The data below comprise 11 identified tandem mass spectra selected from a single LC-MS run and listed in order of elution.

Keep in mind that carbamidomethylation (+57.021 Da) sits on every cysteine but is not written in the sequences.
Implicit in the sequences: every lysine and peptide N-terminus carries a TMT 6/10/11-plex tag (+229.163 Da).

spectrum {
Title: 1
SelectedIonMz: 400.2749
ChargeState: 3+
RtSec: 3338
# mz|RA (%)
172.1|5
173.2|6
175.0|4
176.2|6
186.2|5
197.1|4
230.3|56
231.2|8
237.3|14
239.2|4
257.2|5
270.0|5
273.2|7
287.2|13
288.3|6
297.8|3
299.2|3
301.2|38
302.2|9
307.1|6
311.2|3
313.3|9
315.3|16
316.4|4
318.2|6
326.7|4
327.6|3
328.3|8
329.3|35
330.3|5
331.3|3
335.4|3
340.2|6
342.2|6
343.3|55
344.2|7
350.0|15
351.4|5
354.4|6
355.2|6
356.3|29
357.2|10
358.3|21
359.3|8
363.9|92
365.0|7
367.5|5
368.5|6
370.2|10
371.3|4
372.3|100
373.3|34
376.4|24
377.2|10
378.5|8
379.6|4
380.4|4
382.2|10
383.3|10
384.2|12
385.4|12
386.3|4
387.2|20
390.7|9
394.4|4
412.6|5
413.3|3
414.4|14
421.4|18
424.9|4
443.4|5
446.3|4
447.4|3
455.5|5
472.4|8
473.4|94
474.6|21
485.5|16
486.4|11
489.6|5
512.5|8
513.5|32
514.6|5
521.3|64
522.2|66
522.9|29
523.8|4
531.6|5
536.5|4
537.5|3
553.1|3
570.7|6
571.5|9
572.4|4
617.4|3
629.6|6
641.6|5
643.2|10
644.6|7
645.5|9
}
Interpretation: ALVGRPK
How sure: 90%
Calculated monoisotopic mass: 1197.7963 Da
Precursor mass error: +5.5 ppm
Bond coverage: 6 of 6
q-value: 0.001
Explained peaks:
473.4	y2
363.9	b5²⁺
301.2	b1
513.5	b3
376.4	y1
474.6	y2 isotope
485.5	a3
237.3	y2²⁺
414.4	b2
629.6	y3
514.6	b3 isotope

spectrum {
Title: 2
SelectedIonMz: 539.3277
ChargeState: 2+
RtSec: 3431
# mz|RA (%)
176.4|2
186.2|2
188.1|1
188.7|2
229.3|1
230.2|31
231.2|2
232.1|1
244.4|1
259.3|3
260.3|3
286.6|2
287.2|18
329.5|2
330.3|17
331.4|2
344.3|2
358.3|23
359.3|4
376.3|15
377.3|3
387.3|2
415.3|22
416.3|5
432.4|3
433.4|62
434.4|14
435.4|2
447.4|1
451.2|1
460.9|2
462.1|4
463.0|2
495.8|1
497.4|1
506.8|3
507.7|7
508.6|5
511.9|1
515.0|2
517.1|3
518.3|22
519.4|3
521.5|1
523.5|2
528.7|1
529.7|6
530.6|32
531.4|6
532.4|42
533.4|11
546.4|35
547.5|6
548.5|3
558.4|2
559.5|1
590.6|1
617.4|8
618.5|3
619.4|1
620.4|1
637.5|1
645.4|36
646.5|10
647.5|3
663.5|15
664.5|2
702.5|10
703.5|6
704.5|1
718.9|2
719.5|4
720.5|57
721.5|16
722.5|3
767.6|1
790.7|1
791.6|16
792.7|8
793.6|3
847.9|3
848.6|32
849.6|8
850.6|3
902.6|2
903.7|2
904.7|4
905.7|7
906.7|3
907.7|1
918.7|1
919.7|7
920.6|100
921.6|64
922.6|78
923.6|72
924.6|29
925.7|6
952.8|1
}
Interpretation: GAGMVGK
How sure: 99%
Calculated monoisotopic mass: 1076.6418 Da
Precursor mass error: -0.9 ppm
Bond coverage: 6 of 6
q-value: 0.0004
Explained peaks:
433.4	y2
720.5	y5
532.4	y3
645.4	b5
546.4	b4
530.6	precursor-H2O²⁺
358.3	b2
415.3	b3
518.3	a4
287.2	b1
330.3	a2
721.5	y5 isotope
791.6	y6
376.3	y1
663.5	y4
434.4	y2 isotope
533.4	y3 isotope
646.5	b5 isotope
702.5	b6
617.4	a5
792.7	y6 isotope
547.5	b4 isotope
259.3	a1
377.3	y1 isotope
664.5	y4 isotope
387.3	a3

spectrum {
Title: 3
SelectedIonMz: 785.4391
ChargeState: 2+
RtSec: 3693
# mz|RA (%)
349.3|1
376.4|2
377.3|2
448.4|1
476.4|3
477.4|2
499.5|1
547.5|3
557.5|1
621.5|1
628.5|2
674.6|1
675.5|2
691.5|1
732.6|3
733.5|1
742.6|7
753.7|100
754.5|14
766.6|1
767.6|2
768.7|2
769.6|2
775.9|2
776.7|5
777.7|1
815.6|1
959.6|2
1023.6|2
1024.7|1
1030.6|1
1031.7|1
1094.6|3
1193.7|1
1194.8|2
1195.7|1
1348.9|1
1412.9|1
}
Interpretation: FVAGSM(+15.99)GPTTK
How sure: 90%
Calculated monoisotopic mass: 1568.8638 Da
Precursor mass error: -0.1 ppm
Bond coverage: 7 of 10
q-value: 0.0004
Explained peaks:
776.7	precursor-H2O²⁺
547.5	b3
476.4	b2
1094.6	y9
732.6	y5
675.5	y4
376.4	y1
377.3	b1
691.5	b5
733.5	y5 isotope

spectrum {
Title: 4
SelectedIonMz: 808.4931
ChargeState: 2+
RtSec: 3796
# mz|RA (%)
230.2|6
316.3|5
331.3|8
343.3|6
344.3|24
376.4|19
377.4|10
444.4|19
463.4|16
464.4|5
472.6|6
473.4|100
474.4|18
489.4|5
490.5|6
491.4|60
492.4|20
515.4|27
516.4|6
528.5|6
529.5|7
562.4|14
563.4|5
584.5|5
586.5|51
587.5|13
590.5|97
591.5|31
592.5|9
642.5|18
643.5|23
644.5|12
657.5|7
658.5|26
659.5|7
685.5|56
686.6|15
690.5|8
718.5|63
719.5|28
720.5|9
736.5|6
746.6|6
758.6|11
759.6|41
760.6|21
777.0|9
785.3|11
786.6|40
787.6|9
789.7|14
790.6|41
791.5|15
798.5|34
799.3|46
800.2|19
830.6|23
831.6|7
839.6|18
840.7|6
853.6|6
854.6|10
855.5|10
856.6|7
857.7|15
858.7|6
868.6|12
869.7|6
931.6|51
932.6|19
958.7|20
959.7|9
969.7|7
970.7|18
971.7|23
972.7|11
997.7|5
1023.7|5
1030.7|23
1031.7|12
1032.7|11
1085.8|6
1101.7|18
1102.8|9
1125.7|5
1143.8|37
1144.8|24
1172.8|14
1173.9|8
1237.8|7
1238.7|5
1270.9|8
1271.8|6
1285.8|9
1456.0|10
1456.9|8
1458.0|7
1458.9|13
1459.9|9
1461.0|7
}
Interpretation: TLAAVTATGQPK
How sure: 99%
Calculated monoisotopic mass: 1614.9711 Da
Precursor mass error: +0.4 ppm
Bond coverage: 10 of 11
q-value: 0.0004
Explained peaks:
473.4	y2
685.5	b5
586.5	b4
931.6	y7
799.3	precursor-H2O²⁺
759.6	y5
786.6	b6
1143.8	b10
515.4	b3
658.5	y4
1144.8	b10 isotope
1030.7	y8
830.6	y6
643.5	y11²⁺
760.6	y5 isotope
958.7	b8
376.4	y1
444.4	b2
932.6	y7 isotope
839.6	b7-H2O
1101.7	y9
474.4	y2 isotope
686.6	b5 isotope
857.7	b7
1172.8	y10
587.5	b4 isotope
1031.7	y8 isotope
758.6	a6
959.7	b8 isotope
1102.8	y9 isotope
1285.8	y11
787.6	b6 isotope
331.3	b1
1173.9	y10 isotope
659.5	y4 isotope
831.6	y6 isotope
657.5	a5
840.7	b7-H2O isotope
858.7	b7 isotope
516.4	b3 isotope
997.7	b9-H2O
584.5	y3-NH3
1125.7	b10-H2O

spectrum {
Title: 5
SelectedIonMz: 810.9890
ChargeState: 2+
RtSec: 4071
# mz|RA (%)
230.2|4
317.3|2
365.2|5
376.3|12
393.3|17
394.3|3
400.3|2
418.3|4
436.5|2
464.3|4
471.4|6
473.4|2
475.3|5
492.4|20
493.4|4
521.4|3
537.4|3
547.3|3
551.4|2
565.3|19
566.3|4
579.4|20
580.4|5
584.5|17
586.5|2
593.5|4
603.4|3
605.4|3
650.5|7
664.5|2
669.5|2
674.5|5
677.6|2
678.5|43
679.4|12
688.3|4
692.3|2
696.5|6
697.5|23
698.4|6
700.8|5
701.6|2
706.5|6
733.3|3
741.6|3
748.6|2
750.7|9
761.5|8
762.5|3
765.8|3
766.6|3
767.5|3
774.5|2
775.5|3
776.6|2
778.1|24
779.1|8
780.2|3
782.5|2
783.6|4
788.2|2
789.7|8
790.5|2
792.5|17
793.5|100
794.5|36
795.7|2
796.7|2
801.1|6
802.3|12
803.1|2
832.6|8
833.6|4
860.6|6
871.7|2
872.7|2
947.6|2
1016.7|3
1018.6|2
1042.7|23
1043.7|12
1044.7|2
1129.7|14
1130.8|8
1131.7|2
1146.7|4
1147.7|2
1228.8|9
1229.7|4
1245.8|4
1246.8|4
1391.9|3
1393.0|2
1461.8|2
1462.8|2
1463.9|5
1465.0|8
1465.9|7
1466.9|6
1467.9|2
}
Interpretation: YVSPIASAQVK
How sure: 99%
Calculated monoisotopic mass: 1619.9652 Da
Precursor mass error: -1.1 ppm
Bond coverage: 10 of 10
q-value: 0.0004
Explained peaks:
1042.7	y8
492.4	b2
579.4	b3
565.3	y9²⁺
393.3	b1
1129.7	y9
1043.7	y8 isotope
802.3	precursor-H2O²⁺
376.3	y1
1228.8	y10
761.5	y5
789.7	b5
1130.8	y9 isotope
860.6	b6
674.5	y4
365.2	a1
580.4	b3 isotope
1146.7	b9
1245.8	b10
493.4	b2 isotope
1229.7	y10 isotope
464.3	a2
1246.8	b10 isotope
762.5	y5 isotope
603.4	y3
394.3	b1 isotope
1147.7	b9 isotope
1018.6	b8
947.6	b7
586.5	y3-NH3
551.4	a3
473.4	y7²⁺
790.5	b5 isotope

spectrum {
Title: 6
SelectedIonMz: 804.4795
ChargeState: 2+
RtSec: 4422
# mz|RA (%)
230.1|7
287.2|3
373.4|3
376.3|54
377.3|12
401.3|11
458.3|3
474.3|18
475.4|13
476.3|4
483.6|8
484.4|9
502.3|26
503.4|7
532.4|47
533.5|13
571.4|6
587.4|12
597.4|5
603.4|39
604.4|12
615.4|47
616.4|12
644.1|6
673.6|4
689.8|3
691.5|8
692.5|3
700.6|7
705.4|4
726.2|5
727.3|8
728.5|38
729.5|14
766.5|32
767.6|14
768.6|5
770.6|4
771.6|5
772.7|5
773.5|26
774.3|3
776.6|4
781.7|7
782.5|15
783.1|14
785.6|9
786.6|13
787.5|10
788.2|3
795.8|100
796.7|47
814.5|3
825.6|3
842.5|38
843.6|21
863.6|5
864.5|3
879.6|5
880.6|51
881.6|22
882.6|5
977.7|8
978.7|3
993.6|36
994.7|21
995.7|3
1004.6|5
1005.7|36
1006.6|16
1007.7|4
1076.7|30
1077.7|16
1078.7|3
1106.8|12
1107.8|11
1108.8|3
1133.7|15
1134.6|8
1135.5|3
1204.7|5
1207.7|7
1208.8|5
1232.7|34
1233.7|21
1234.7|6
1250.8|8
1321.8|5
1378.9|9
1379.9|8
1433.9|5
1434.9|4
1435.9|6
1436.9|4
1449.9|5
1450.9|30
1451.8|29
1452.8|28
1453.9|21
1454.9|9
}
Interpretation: GNTLLNYAGVK
How sure: 99%
Calculated monoisotopic mass: 1606.9448 Da
Precursor mass error: -0.2 ppm
Bond coverage: 10 of 10
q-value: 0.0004
Explained peaks:
795.8	precursor-H2O²⁺
376.3	y1
880.6	y6
615.4	b4
532.4	y3
603.4	y4
728.5	b5
842.5	b6
1005.7	b7
993.6	y7
1232.7	b10
766.5	y5
1076.7	b8
502.3	b3
881.6	y6 isotope
994.7	y7 isotope
843.6	b6 isotope
1233.7	b10 isotope
474.3	a3
1006.6	b7 isotope
1077.7	b8 isotope
1133.7	b9
767.6	y5 isotope
729.5	b5 isotope
475.4	y2
533.5	y3 isotope
1106.8	y8
604.4	y4 isotope
616.4	b4 isotope
587.4	a4
377.3	y1 isotope
401.3	b2
1107.8	y8 isotope
484.4	b3-H2O
1134.6	b9 isotope
503.4	b3 isotope
1207.7	y9
597.4	b4-H2O
1321.8	y10
863.6	y6-NH3
1204.7	a10
1208.8	y9 isotope
476.3	y2 isotope
458.3	y2-NH3
287.2	b1
864.5	y6-NH3 isotope
814.5	a6
373.4	a2

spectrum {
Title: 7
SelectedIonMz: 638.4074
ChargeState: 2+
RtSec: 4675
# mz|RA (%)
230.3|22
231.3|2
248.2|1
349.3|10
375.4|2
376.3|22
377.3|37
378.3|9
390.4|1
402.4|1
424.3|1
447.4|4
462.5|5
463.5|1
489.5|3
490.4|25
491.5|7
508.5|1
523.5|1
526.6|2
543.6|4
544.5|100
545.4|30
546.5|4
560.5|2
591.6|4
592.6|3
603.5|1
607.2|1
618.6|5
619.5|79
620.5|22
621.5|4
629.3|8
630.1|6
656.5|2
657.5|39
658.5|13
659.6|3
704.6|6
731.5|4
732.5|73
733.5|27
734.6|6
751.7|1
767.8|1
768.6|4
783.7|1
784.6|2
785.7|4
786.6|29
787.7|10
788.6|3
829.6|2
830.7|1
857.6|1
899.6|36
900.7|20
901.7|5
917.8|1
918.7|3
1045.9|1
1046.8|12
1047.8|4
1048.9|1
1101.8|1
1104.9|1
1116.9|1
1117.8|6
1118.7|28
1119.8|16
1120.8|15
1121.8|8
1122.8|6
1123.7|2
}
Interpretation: FIELPAK
How sure: 99%
Calculated monoisotopic mass: 1274.8004 Da
Precursor mass error: -0.1 ppm
Bond coverage: 6 of 6
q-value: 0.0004
Explained peaks:
544.5	y3
619.5	b3
732.5	b4
657.5	y4
377.3	b1
899.6	y6
545.4	y3 isotope
786.6	y5
733.5	b4 isotope
490.4	b2
376.3	y1
620.5	b3 isotope
900.7	y6 isotope
658.5	y4 isotope
349.3	a1
787.7	y5 isotope
378.3	b1 isotope
629.3	precursor-H2O²⁺
491.5	b2 isotope
704.6	a4
462.5	a2
447.4	y2
768.6	y5-H2O
591.6	a3
829.6	b5

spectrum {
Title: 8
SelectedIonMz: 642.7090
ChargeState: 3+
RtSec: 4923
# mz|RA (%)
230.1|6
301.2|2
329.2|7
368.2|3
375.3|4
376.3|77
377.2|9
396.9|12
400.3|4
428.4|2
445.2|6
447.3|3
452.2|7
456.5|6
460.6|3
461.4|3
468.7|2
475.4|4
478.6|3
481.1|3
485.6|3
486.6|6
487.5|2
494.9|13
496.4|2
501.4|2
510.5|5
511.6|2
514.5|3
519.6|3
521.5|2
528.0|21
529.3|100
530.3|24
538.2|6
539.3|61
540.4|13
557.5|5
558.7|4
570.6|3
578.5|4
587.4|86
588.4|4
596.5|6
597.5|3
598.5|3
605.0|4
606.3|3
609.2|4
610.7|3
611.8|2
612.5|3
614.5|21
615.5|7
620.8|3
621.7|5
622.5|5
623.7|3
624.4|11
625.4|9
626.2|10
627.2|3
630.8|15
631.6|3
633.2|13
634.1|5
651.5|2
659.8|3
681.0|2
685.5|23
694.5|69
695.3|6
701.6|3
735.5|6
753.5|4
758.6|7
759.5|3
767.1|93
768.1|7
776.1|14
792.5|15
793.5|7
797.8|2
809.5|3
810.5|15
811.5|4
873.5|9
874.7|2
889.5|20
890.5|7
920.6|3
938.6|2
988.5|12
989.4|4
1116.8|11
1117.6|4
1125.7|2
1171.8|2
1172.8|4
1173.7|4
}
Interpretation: LLTQGM(+15.99)VQGLTYK
How sure: 99%
Calculated monoisotopic mass: 1925.1062 Da
Precursor mass error: -0.5 ppm
Bond coverage: 6 of 12
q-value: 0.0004
Explained peaks:
529.3	a3
767.1	b12-H2O²⁺
587.4	b9²⁺
376.3	y1
694.5	b11²⁺
539.3	y2
889.5	b6
810.5	y5
792.5	y12²⁺ or y5-H2O
776.1	b12²⁺
540.4	y2 isotope
494.9	b7²⁺
988.5	b7
1116.8	b8
377.2	y1 isotope
890.5	b6 isotope
1117.6	b8 isotope
811.5	y5 isotope
989.4	b7 isotope
753.5	y4
938.6	y6

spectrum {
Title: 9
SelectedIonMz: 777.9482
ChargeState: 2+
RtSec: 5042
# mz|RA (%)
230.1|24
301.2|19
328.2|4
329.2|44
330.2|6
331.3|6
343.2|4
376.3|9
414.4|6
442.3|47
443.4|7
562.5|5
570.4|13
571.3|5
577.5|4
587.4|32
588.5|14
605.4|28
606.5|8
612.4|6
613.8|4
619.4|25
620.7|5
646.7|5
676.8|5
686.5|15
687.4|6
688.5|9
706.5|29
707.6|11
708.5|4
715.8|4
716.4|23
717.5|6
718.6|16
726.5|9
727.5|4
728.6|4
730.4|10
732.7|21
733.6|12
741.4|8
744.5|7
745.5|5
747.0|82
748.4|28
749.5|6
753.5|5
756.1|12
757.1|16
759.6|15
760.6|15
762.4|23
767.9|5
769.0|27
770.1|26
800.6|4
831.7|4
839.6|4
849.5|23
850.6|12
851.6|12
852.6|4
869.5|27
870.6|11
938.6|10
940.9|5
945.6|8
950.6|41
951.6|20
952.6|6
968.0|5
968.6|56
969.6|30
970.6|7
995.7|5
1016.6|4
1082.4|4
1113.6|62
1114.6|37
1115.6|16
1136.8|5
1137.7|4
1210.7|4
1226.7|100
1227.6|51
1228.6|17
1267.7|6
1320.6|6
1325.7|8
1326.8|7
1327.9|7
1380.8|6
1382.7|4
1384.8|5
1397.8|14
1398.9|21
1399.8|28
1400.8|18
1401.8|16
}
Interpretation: VIYTYVPAMIR
How sure: 99%
Calculated monoisotopic mass: 1553.8843 Da
Precursor mass error: -1.6 ppm
Bond coverage: 9 of 10
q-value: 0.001
Explained peaks:
1226.7	y10
1113.6	y9
968.6	b6
1227.6	y10 isotope
442.3	b2
329.2	b1
950.6	y8
1114.6	y9 isotope
587.4	y5
969.6	b6 isotope
706.5	b4
605.4	b3
769.0	precursor-H2O²⁺
869.5	b5
849.5	y7
951.6	y8 isotope
301.2	a1
686.5	y6
588.5	y5 isotope
570.4	y5-NH3
851.6	b5-H2O
850.6	y7 isotope
870.6	b5 isotope
707.6	b4 isotope
688.5	b4-H2O
606.5	b3 isotope
443.4	b2 isotope
414.4	a2
687.4	y6 isotope
1267.7	b9
1380.8	b10
1136.8	b8
571.3	y5-NH3 isotope
613.8	y10²⁺
1137.7	b8 isotope
577.5	a3
852.6	b5-H2O isotope

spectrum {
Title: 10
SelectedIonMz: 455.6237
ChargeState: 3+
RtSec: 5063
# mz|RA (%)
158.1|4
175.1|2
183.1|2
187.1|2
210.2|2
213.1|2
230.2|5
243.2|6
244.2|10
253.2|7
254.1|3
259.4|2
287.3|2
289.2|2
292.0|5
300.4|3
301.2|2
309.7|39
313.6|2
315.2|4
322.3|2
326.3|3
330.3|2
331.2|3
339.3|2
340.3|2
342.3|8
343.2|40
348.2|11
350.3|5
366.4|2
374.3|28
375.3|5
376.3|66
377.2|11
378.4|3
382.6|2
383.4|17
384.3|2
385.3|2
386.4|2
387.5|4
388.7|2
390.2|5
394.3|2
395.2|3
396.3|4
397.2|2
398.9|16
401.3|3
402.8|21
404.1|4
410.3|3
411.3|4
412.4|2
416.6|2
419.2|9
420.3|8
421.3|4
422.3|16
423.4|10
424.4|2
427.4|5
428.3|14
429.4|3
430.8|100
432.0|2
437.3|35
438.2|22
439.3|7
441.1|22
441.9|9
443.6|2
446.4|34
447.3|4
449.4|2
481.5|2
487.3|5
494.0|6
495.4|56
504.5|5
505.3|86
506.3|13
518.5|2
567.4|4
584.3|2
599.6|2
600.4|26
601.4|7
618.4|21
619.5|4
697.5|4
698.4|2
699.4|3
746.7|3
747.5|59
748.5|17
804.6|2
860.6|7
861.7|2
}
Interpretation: LGSIFLEK
How sure: 99%
Calculated monoisotopic mass: 1363.8481 Da
Precursor mass error: +0.9 ppm
Bond coverage: 5 of 7
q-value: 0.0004
Explained peaks:
430.8	b6²⁺
505.3	y2
376.3	y1
747.5	b5
495.4	b7²⁺
343.2	b1
309.7	y3²⁺
374.3	b5²⁺ or y4-H2O²⁺
600.4	b4
618.4	y3
748.5	b5 isotope
383.4	y4²⁺
506.3	y2 isotope
377.2	y1 isotope
244.2	b3²⁺ or y2-H2O²⁺
860.6	b6
619.5	y3 isotope
861.7	b6 isotope

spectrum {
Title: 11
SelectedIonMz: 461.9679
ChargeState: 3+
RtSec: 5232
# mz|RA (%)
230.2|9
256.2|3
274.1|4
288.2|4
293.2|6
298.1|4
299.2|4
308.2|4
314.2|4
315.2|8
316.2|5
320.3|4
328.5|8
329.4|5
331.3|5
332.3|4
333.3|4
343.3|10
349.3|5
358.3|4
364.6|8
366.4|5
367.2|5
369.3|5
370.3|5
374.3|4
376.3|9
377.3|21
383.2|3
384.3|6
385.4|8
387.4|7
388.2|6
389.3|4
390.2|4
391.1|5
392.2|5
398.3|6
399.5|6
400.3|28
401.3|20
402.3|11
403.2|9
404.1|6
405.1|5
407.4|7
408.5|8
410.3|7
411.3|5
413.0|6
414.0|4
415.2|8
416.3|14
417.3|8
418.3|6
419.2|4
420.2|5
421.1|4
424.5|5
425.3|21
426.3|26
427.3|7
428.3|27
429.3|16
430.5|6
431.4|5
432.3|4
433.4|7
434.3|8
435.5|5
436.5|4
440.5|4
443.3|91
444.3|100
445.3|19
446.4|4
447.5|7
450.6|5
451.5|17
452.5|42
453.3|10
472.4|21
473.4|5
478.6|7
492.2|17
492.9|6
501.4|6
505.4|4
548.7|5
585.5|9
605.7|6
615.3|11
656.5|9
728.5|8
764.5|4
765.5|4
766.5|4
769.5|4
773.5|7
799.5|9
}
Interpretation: INSAIAIAILR
How sure: 90%
Calculated monoisotopic mass: 1382.8812 Da
Precursor mass error: +0.5 ppm
Bond coverage: 7 of 10
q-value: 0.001
Explained peaks:
400.3	b6²⁺
472.4	y4
401.3	y3
615.3	b4
343.3	b1
585.5	y5
799.5	b6
656.5	y6
728.5	b5
385.4	y7²⁺
473.4	y4 isotope
288.2	y2
769.5	y7

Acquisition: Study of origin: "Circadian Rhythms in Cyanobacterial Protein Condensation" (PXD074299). The sample comes from Synechococcus elongatus PCC 7942 = FACHB-805. The study asks how the circadian clock controls glycogen metabolism in the cyanobacterium Synechococcus elongatus PCC 7942, focusing on rhythmic condensation of glycogen synthase GlgA. Cells collected at dawn and dusk were separated into insoluble pellet and soluble supernatant fractions, and their proteomes were compared by TMT-labelled quantitative proteomics. Sample details: strain: PCC 7942; time: dusk; extract: soluble supernatant fraction. Enzymatic digestion was performed using trypsin. Spectra from Orbitrap Fusion Lumos, fragmentation method CID. The fragment scans are low resolution (about ±0.5 m/z).